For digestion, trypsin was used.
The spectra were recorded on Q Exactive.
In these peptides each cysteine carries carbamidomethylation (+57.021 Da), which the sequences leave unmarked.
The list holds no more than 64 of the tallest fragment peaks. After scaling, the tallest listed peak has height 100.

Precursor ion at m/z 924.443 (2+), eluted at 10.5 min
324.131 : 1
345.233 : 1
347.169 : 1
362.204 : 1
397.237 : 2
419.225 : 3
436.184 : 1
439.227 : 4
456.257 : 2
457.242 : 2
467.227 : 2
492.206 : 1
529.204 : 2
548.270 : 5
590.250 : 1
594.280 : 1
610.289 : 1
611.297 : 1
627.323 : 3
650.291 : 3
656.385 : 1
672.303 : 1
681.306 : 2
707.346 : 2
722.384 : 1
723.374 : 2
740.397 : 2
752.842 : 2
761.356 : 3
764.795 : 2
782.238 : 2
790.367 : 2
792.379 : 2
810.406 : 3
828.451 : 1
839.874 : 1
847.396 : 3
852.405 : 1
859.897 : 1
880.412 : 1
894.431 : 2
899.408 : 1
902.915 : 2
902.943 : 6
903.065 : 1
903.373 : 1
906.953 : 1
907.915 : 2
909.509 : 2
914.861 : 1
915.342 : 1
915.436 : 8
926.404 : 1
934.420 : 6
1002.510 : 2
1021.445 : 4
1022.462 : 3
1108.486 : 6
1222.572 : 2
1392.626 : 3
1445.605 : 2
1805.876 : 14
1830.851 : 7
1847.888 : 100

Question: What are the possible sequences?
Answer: LGR(cit)QGNLSSSGNQEGSQK
Match confidence: confident, 98%

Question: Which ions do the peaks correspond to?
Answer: precursor = 1847.888; precursor-18^2 = 915.436; y(9) = 934.420; y(11) = 1108.486; y(5) = 548.270; y(10) = 1021.445; b(4)-17 = 439.227; b(8)-17 = 810.406; b(6) = 627.323; y(14) = 1392.626; y(4) = 419.225; y(8) = 847.396; b(7)-17 = 723.374; y(7) = 790.367; b(4) = 456.257; b(7) = 740.397; y(12)^2 = 611.297; y(3) = 362.204; b(6)-17 = 610.289; b(7)-18 = 722.384

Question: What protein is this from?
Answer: Filaggrin-2 (FLG2, Q5D862, Homo sapiens), residues 162 to 179.

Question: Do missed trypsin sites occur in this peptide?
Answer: No missed cleavages.

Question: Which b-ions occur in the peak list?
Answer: b4, b6 and b7.

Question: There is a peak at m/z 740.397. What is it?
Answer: That peak, m/z 740.397, is b(7): the first 7 residues (LGRQGNL), charge 1+.